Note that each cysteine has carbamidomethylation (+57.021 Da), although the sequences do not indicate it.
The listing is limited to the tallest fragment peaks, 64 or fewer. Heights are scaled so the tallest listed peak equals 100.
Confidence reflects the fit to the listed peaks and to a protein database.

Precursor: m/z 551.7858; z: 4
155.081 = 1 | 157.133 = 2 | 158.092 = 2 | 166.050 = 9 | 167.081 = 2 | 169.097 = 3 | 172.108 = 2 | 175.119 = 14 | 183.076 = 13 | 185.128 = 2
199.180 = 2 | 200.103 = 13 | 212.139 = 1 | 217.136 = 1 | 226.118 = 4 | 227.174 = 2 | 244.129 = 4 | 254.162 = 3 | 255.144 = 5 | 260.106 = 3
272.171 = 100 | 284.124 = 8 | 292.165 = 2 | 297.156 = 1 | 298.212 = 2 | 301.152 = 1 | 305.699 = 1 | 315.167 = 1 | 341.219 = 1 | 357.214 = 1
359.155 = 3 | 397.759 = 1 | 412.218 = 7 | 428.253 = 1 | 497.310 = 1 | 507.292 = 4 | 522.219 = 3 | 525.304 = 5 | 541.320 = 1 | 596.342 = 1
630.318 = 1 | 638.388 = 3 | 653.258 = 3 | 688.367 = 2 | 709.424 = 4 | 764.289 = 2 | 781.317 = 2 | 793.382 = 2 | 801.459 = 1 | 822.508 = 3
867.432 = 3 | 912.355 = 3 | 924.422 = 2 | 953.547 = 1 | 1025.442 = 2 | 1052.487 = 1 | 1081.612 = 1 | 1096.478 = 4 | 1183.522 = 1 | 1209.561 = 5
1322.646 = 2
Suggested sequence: AQPADKILALMQMYKDDPR, 99%
Modified residues: none
Calculated mass: 2203.1129 Da
Error: +0.5 ppm
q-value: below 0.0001
Measured neutral mass: 2203.114 Da
Marked peaks:
175.119	y1
272.171	y2
630.318	y5
793.382	y6
924.422	y7
1052.487	y8
1183.522	y9
200.103	b2
297.156	b3
158.092	y1-17
254.162	y2-18
255.144	y2-17
183.076	b2-17
172.108	a2
157.133	int. LA-28
169.097	int. PA
185.128	int. LA
199.180	int. IL-28
226.118	int. QP
227.174	int. IL
244.129	int. DK
260.106	int. MQ
284.124	int. PAD
292.165	int. YK
298.212	int. ILA
315.167	int. ADK
357.214	int. DKI
359.155	int. KDD
412.218	int. PADK
428.253	int. ADKI
522.219	int. YKDD
525.304	int. PADKI
638.388	int. PADKIL

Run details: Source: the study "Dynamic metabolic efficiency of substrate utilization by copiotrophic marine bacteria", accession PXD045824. The study covers Alteromonas macleodii and Ruegeria pomeroyi DSS-3. The sample: strain: DSS-3; material: cells; medium: glucose + acetate. Proteins were digested with trypsin. The instrument in this experiment was Orbitrap Fusion.